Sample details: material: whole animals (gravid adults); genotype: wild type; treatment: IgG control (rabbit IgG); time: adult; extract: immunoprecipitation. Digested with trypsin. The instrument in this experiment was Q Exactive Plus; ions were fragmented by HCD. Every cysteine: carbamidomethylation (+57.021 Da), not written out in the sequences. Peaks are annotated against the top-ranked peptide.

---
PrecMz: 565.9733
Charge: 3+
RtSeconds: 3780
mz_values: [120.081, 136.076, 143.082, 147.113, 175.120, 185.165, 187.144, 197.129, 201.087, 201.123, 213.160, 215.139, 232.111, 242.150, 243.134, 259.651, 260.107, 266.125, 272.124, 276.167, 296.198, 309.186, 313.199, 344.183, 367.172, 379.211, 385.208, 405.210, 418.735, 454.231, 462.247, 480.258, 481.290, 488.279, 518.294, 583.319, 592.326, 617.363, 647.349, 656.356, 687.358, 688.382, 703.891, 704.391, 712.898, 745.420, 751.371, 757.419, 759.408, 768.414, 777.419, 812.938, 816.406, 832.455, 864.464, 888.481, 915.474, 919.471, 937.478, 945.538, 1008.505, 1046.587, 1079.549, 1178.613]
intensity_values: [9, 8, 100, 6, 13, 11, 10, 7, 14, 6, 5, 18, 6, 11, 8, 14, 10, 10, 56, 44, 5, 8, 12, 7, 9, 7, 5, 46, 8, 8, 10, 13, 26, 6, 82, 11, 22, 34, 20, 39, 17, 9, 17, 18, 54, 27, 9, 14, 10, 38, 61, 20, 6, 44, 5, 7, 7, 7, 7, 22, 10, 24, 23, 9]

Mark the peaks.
[(175.120, "y1 +R"), (276.167, "y2 +T"), (405.210, "y3 +E"), (518.294, "y4 +I"), (259.651, "y4^2"), (617.363, "y5 +V"), (309.186, "y5^2"), (745.420, "y7 +GA"), (832.455, "y8 +S"), (945.538, "y9 +L"), (1046.587, "y10 +T"), (592.326, "y11^2 +H"), (656.356, "y13^2 +GA"), (712.898, "y14^2 +L"), (777.419, "y15^2 +E"), (812.938, "y16^2 +A"), (143.082, "b2 +AA"), (272.124, "b3 +E"), (385.208, "b4 +L"), (751.371, "b8"), (864.464, "b9 +L"), (1008.505, "b11 +SG"), (1079.549, "b12 +A"), (1178.613, "b13 +V"), (583.319, "y11-18^2"), (647.349, "y13-18^2"), (703.891, "y14-18^2"), (704.391, "y14-17^2"), (768.414, "y15-18^2"), (185.165, "int. VI-28"), (201.087, "int. AE"), (201.123, "int. LS"), (213.160, "int. VI"), (242.150, "int. LGA"), (243.134, "int. EL"), (266.125, "int. GAH"), (344.183, "int. IET"), (367.172, "int. GAHT"), (379.211, "int. LGAH")]

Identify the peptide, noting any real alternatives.
* AAELGAHTLSGAVIETR [0.99]
Probable second peptide in the scan: LTVEPQTWR, 2+, precursor 565.30. Ions: b2 215.139, y3 462.247, y5 687.358, y6 816.406, y7 915.474